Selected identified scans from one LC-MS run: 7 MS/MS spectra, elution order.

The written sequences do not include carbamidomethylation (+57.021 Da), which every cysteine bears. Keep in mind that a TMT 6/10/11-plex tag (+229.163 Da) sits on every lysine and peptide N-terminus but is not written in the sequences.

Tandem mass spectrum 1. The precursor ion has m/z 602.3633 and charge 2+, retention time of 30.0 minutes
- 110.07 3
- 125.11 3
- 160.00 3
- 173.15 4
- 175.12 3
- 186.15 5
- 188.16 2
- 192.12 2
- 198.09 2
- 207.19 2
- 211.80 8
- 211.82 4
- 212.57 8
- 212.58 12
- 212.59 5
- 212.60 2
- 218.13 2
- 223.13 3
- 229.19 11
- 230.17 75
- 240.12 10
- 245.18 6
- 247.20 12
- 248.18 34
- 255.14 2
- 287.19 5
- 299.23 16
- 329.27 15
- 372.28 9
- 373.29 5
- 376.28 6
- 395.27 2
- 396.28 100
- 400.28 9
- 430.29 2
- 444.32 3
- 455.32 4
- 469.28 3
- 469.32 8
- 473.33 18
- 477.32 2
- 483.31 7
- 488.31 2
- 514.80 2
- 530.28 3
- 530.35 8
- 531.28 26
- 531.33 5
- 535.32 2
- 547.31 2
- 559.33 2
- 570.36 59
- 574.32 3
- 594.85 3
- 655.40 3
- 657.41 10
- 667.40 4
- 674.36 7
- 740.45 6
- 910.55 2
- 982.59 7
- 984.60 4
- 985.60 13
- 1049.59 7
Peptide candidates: {"GLM[Oxidation]PSPK": "90%"}
Precursor error: +1.8 ppm
Share of listed intensity explained: 35%
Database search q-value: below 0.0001
Interpreted peaks: 376.28 (y_1) | 473.33 (y_2) | 657.41 (y_4) | 287.19 (b_1) | 400.28 (b_2) | 547.31 (b_3) | 455.32 (y_2-H2O) | 740.45 (y_5-CH4SO) | 483.31 (b_3-CH4SO) | 667.40 (b_5-CH4SO) | 372.28 (a_2) | 570.36 (precursor-CH4SO^2) | 230.17 (cleaved tag)

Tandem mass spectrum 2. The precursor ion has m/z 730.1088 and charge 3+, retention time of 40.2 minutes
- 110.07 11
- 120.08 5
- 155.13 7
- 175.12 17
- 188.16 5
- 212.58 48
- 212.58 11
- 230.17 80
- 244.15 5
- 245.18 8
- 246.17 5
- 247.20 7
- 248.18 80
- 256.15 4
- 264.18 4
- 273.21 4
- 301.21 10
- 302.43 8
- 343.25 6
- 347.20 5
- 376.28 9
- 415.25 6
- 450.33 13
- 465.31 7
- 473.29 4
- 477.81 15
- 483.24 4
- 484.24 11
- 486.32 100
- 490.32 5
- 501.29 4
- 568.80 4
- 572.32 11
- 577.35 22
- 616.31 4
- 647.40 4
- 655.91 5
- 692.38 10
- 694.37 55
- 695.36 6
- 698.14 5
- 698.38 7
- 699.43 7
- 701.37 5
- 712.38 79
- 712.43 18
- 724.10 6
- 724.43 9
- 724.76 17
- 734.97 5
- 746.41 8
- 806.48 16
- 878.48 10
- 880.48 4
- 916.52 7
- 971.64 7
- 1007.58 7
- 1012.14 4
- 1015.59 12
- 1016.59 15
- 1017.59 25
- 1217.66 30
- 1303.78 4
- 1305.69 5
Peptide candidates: {"LRKDPLESVDSGGK": "90%"}
Precursor error: +9.8 ppm
Share of listed intensity explained: 39%
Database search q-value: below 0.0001
Protein: Mg-protoporphyrin IX chelatase (Synpcc7942_0583, Q31QQ4)
Interpreted peaks: 376.28 (y_1) | 490.32 (y_3) | 577.35 (y_4) | 692.38 (y_5) | 878.48 (y_7) | 1217.66 (y_10) | 343.25 (b_1) | 971.64 (b_4) | 486.32 (b_4^2) | 655.91 (b_7^2) | 699.43 (b_8^2) | 806.48 (b_10^2) | 473.29 (y_3-NH3) | 477.81 (b_4-NH3^2) | 647.40 (b_7-NH3^2) | 724.10 (precursor-H2O^3) | 724.43 (precursor-NH3^3) | 230.17 (cleaved tag) | 724.76 (precursor-NH3^3 13C)

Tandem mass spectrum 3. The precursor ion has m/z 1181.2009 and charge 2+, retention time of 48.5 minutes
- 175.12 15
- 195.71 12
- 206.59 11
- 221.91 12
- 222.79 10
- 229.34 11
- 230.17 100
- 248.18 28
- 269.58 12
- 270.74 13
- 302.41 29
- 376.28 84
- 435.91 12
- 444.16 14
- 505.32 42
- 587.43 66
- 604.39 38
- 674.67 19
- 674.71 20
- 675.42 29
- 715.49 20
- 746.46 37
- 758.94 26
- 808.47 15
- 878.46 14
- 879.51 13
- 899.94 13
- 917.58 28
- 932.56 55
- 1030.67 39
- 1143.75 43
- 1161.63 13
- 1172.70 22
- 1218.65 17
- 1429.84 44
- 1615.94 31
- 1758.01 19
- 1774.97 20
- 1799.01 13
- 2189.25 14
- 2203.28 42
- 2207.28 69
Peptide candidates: {"KGATTIIGGGDSVAAVEK": "99%"}
Precursor error: -0.5 ppm
Share of listed intensity explained: 68%
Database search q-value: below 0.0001
Interpreted peaks: 376.28 (y_1) | 505.32 (y_2) | 604.39 (y_3) | 675.42 (y_4) | 746.46 (y_5) | 932.56 (y_7) | 1161.63 (y_10) | 1218.65 (y_11) | 1774.97 (y_17) | 587.43 (b_1) | 715.49 (b_3) | 917.58 (b_5) | 1030.67 (b_6) | 1143.75 (b_7) | 1429.84 (b_11) | 758.94 (b_12^2) | 1615.94 (b_13) | 808.47 (b_13^2) | 1758.01 (b_15) | 879.51 (b_15^2) | 1172.70 (precursor-NH3^2) | 230.17 (cleaved tag)

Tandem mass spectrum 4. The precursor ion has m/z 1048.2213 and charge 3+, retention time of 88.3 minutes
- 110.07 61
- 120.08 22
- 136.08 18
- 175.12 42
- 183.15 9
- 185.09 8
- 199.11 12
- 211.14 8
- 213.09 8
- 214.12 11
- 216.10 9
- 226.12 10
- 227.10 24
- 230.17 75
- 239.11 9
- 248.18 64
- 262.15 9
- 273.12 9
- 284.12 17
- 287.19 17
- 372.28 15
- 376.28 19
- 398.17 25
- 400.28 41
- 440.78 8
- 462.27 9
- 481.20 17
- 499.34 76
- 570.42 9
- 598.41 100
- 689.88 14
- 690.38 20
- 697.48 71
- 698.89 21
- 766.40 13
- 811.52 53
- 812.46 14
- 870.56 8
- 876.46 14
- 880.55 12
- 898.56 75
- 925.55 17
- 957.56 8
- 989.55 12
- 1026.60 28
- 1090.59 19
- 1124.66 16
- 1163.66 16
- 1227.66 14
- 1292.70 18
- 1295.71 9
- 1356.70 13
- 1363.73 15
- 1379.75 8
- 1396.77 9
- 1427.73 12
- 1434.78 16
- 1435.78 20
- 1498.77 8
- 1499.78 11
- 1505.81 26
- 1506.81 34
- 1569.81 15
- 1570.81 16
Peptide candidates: {"GIVVVNSPEGNTIAAAEHTLAM[Oxidation]M[Oxidation]LSLSR": "90%"}
Precursor error: +1.8 ppm
Share of listed intensity explained: 68%
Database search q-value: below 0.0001
Protein: D-3-phosphoglycerate dehydrogenase (Synpcc7942_1501, Q31N38)
Interpreted peaks: 175.12 (y_1) | 262.15 (y_2) | 462.27 (y_4) | 287.19 (b_1) | 400.28 (b_2) | 499.34 (b_3) | 598.41 (b_4) | 697.48 (b_5) | 811.52 (b_6) | 898.56 (b_7) | 1124.66 (b_9) | 1295.71 (b_11) | 1396.77 (b_12) | 876.46 (y_8-CH4SO) | 989.55 (y_9-CH4SO) | 1090.59 (y_10-CH4SO) | 1227.66 (y_11-CH4SO) | 1356.70 (y_12-CH4SO) | 1427.73 (y_13-CH4SO) | 1498.77 (y_14-CH4SO) | 1569.81 (y_15-CH4SO) | 880.55 (b_7-H2O) | 1163.66 (b_10-H2O) | 372.28 (a_2) | 570.42 (a_4) | 870.56 (a_7) | 185.09 (int SP) | 199.11 (int PE-CO) | 214.12 (int VN) | 216.10 (int NT) | 227.10 (int PE) | 239.11 (int HT) | 273.12 (int GNT) | 284.12 (int PEG) | 398.17 (int PEGN) | 110.07 (imm. H) | 230.17 (cleaved tag) | 1499.78 (y_14-CH4SO 13C) | 1570.81 (y_15-CH4SO 13C)

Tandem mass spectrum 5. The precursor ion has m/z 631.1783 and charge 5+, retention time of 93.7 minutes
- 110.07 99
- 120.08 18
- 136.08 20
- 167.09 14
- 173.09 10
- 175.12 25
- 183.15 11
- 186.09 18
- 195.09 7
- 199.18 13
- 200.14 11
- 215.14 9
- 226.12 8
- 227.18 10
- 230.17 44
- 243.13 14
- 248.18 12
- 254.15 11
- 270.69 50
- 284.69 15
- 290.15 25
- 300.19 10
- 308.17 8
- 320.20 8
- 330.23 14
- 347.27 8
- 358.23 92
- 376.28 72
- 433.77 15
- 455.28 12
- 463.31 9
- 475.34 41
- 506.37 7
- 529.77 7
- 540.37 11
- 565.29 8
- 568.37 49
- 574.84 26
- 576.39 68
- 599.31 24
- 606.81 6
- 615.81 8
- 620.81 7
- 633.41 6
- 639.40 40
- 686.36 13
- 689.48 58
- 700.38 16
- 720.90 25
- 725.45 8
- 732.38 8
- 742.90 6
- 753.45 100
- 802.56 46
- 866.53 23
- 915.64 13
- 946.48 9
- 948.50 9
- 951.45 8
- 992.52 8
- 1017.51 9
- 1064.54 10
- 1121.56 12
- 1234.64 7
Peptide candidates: {"QPIANLLEATAEHQALLGHLLLTVK": "99%"}
Precursor error: +0.5 ppm
Share of listed intensity explained: 64%
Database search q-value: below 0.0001
Interpreted peaks: 376.28 (y_1) | 475.34 (y_2) | 576.39 (y_3) | 689.48 (y_4) | 802.56 (y_5) | 915.64 (y_6) | 358.23 (b_1) | 455.28 (b_2) | 568.37 (b_3) | 639.40 (b_4) | 753.45 (b_5) | 866.53 (b_6) | 330.23 (a_1) | 540.37 (a_3) | 725.45 (a_5) | 167.09 (int GH-CO) | 173.09 (int AT) | 186.09 (int AN) | 195.09 (int GH) | 199.18 (int LL-CO) | 215.14 (int LT) | 227.18 (int LL) | 243.13 (int LE) | 308.17 (int LGH) | 110.07 (imm. H) | 230.17 (cleaved tag)

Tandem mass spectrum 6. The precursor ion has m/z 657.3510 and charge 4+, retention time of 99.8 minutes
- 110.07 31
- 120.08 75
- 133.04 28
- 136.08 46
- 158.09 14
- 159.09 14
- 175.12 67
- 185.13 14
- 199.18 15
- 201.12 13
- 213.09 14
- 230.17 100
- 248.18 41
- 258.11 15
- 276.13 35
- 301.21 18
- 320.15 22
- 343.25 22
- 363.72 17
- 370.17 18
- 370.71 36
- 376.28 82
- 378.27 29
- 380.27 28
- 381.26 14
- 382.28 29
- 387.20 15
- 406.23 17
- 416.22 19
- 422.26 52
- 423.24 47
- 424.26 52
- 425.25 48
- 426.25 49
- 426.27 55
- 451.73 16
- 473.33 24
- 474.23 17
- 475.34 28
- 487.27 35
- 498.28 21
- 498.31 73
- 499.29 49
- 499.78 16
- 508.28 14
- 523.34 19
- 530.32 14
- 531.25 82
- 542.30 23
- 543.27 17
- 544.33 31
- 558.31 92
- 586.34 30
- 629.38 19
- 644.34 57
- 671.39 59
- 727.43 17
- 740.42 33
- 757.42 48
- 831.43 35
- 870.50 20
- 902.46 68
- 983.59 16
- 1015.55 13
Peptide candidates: {"AGEAICAIAADANADLLILGSPDR": "99%"}
Precursor error: +4.3 ppm
Share of listed intensity explained: 38%
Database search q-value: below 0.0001
Interpreted peaks: 175.12 (y_1) | 387.20 (y_3) | 474.23 (y_4) | 531.25 (y_5) | 644.34 (y_6) | 757.42 (y_7) | 870.50 (y_8) | 983.59 (y_9) | 301.21 (b_1) | 487.27 (b_3) | 558.31 (b_4) | 671.39 (b_5) | 831.43 (b_6) | 902.46 (b_7) | 1015.55 (b_8) | 158.09 (y_1-NH3) | 370.17 (y_3-NH3) | 530.32 (a_4) | 258.11 (int GEA) | 133.04 (imm. C(cam)) | 230.17 (cleaved tag)

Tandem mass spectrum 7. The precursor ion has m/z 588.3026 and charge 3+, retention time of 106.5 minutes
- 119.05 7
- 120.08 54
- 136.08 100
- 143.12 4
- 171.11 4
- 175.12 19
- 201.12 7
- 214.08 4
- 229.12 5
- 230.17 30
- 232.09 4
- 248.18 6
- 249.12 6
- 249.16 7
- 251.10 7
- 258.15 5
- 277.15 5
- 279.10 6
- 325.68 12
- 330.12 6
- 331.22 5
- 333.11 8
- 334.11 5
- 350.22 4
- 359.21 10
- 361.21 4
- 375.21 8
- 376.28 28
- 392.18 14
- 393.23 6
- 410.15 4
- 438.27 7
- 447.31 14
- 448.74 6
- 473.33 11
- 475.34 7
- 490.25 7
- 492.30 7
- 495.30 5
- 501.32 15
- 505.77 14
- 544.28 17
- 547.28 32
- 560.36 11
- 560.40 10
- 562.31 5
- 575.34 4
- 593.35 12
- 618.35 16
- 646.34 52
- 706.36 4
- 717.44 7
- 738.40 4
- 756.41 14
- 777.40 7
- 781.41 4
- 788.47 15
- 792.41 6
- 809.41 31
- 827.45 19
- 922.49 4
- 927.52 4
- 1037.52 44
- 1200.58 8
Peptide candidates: {"EMGVYLDYISSGLS": "90%"}
Precursor error: +9.2 ppm
Share of listed intensity explained: 46%
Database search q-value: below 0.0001
Protein: Allophycocyanin beta chain (apcB, P06113)
Interpreted peaks: 359.21 (b_1) | 490.25 (b_2) | 547.28 (b_3) | 646.34 (b_4) | 809.41 (b_5) | 922.49 (b_6) | 1037.52 (b_7) | 1200.58 (b_8) | 201.12 (y_2-H2O) | 258.15 (y_3-H2O) | 331.22 (a_1) | 618.35 (a_4) | 781.41 (a_5) | 214.08 (int SSG-H2O) | 232.09 (int SSG) | 392.18 (int YLD) | 136.08 (imm. Y) | 230.17 (cleaved tag)

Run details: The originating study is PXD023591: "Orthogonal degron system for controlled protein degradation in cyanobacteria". Biological source: Synechococcus elongatus PCC 7942 = FACHB-805. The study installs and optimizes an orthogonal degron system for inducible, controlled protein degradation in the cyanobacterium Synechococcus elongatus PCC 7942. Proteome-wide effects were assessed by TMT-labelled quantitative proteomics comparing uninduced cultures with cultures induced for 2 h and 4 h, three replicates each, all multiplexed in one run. Recorded for this sample: strain: PCC 7942; method: TMT labelling, nanoLC-MS/MS Q Exactive HF-X, HCD DDA; mixed conditions: uninduced, 2 h induced, 4 h induced degron system (3 replicates each). Proteins were proteolysed with trypsin.